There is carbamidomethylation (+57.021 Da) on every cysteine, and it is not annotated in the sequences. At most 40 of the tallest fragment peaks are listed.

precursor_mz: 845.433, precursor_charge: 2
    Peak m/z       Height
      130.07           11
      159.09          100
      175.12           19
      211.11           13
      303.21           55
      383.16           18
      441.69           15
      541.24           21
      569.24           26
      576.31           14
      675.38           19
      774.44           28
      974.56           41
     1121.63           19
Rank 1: LN(-nh3)GDWFSIVVASDKR (0.75)
Fragment annotation: 159.09 = imm(W); 175.12 = y1; 211.11 = b2; 303.21 = y2; 383.16 = b4; 541.24 = a5; 569.24 = b5; 576.31 = y5; 675.38 = y6; 774.44 = y7; 974.56 = y9; 1121.63 = y10

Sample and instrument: Biological source: Rattus norvegicus. The sample: method: nanoLC-MS/MS, data-dependent acquisition, label-free. The proteins were cleaved with trypsin.